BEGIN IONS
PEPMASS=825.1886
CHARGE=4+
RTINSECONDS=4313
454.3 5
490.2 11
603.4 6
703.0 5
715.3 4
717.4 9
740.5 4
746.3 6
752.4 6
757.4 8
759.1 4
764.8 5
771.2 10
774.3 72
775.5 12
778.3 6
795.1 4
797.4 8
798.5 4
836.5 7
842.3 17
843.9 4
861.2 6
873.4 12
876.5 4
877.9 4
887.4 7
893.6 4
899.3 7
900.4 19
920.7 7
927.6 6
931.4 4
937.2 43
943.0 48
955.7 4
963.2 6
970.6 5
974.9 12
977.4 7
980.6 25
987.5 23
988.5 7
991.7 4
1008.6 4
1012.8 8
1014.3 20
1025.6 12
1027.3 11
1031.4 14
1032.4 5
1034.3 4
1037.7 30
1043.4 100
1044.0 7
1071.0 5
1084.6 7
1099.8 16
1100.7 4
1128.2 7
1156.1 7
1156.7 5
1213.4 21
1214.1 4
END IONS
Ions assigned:
y4: 490.2
y5: 603.4
y6: 717.4
y7: 774.3
y8: 873.4
y9: 987.5
y26+++: 943.0
y28+++: 1014.3
y29+++: 1043.4
b21++: 1099.8
b22++: 1156.1
b22+++: 771.2
b23++: 1213.4
b24+++: 842.3
b27+++: 937.2
y7-NH3: 757.4
b5-H2O: 454.3
b8-H2O: 752.4
y25+++ or b17++: 900.4
b10-H2O or y27+++: 980.6
y7 13C: 775.5
y9 13C: 988.5
What it could be:
* GLSTLQAVLDSAAEKKWQVTAINVGNINNDK (99%)
Theoretical neutral mass: 3296.7365 Da
Mass error: -3.4 ppm
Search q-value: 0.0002
Order taken from the database: G1-L2, T4-L5, Q6-A21, N28-K31

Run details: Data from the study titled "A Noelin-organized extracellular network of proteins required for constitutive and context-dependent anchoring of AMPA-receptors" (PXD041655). The study's record names Mus musculus and Rattus norvegicus. Sample conditions: method: Orbitrap Elite, nanoLC-MS/MS, CID top-10, positive; genotype: wild type; treatment: affinity purification with anti-GluA1-4 antibody mix. Cleavage enzyme: trypsin. Which fragmentation method? CID. Low-resolution MS/MS; allow 0.5 m/z on fragment masses.